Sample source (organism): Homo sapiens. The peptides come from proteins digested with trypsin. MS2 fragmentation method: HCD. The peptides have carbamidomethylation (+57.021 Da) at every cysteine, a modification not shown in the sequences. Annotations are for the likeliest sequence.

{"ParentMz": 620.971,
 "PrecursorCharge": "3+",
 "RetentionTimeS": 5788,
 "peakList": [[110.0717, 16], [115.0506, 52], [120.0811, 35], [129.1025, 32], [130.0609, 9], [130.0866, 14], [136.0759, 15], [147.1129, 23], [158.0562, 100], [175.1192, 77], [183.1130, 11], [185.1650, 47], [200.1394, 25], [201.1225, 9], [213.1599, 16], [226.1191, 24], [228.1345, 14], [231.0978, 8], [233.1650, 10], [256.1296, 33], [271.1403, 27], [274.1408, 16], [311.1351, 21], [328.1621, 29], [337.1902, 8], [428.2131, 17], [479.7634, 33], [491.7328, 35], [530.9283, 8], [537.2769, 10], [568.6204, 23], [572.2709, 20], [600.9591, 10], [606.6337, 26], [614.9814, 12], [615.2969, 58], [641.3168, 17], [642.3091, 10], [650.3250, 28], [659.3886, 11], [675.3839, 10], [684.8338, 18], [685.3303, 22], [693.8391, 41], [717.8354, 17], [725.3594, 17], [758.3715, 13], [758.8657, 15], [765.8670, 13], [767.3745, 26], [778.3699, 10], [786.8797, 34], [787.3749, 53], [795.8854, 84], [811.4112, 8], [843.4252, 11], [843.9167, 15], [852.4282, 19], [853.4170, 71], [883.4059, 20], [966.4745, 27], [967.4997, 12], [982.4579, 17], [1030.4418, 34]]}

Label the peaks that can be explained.
175.1192 y1; 337.1902 y5^2; 479.7634 y7^2; 537.2769 y8^2; 650.3250 y10^2; 693.8391 y11^2; 767.3745 y12^2; 795.8854 y13^2; 530.9283 y13^3; 852.4282 y14^2; 568.6204 y14^3; 158.0562 b1; 271.1403 b2; 328.1621 b3; 684.8338 y11-H2O^2; 685.3303 y11-NH3^2; 758.3715 y12-H2O^2; 758.8657 y12-NH3^2; 786.8797 y13-H2O^2; 787.3749 y13-NH3^2; 843.4252 y14-H2O^2; 843.9167 y14-NH3^2; 311.1351 b3-NH3; 130.0609 a1; 615.2969 precursor-NH3^3; 120.0811 F immonium

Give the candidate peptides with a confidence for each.
(carb)-NLGFSPEDREENVRR - 0.99